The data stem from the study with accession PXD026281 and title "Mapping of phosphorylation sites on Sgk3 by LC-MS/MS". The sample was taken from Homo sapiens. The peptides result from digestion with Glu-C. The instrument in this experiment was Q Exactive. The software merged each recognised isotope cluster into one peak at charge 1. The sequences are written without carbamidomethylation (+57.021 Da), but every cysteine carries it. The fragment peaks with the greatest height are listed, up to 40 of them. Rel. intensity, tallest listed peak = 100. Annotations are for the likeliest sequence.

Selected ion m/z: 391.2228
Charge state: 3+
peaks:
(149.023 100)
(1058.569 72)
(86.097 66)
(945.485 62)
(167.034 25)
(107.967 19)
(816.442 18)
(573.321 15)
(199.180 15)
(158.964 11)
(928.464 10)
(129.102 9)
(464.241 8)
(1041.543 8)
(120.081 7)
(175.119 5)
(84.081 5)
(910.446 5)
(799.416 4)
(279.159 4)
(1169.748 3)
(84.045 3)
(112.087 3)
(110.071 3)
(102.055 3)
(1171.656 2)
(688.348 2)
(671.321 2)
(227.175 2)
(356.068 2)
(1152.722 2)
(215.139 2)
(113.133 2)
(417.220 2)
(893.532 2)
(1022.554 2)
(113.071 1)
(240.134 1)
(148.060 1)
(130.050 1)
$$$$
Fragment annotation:
  175.119 y1
  417.220 y3
  573.321 y4
  688.348 y5
  816.442 y6
  945.485 y7
  1058.569 y8
  227.175 b2
  671.321 y5-NH3
  799.416 y6-NH3
  928.464 y7-NH3
  464.241 y7-H2O++
  1041.543 y8-NH3
  199.180 a2
  1171.656 prec
  84.045 imm. E-H2O
  84.081 imm. K-NH3
  86.097 imm. L/I
  102.055 imm. E
  112.087 imm. R-NH3
Possible peptides:
#1 LLEKDRQNR (prob. 0.99)
Modifications: none; Chemical formula: C48H86N18O16; Calculated mass: 1170.6469 Da; Mass error: -0.3 ppm; Matched intensity: 61%; Cleavages seen: 7 of 8; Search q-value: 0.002; From protein: Serine/threonine-protein kinase Sgk3 (SGK3, Q96BR1); Precursor neutral mass: 1170.647 Da; Peptide ends: one end was not made by the enzyme; Order not fixed by the main ion series: Q7-N8